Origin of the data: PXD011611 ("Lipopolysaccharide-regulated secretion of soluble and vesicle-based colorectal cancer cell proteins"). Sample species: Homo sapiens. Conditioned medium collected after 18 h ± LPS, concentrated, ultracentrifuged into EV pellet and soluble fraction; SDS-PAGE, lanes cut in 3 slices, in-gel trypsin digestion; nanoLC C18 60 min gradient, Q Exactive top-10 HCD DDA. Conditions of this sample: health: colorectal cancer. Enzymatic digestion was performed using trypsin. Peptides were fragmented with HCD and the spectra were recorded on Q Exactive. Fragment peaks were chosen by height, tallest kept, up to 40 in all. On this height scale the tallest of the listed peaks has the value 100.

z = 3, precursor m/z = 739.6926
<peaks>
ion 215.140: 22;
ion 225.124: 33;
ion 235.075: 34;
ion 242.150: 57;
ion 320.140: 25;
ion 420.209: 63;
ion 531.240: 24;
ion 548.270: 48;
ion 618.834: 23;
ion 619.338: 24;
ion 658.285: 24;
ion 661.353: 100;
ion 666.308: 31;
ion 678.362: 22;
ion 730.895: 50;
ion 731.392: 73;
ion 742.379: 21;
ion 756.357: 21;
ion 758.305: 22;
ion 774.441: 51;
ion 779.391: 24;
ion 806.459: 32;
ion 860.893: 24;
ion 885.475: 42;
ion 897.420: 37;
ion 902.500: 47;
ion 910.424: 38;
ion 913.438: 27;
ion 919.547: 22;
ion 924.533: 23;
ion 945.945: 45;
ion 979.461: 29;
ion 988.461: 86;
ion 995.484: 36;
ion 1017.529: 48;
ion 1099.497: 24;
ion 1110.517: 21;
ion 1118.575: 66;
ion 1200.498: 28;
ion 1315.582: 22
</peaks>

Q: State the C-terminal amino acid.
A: Residue: lysine (K).

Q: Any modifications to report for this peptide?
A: Yes, it bears carbamidomethylation on C7 and oxidation on W9.

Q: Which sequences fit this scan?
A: LQSGTHC[Carbamidomethyl]LW[Oxidation]TDQLLQGSEK
P(correct): 0.90

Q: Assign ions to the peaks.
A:
225.124 b2-NH3+
242.150 b2+
420.209 y4+
531.240 y5-NH3+
548.270 y5+
658.285 b11++
661.353 y6+
774.441 y7+
885.475 y8-NH3+
897.420 b8+
902.500 y8+
979.461 y17-H2O++
988.461 y17++
1017.529 y9+
1099.497 b9+
1118.575 y10+
1315.582 b11+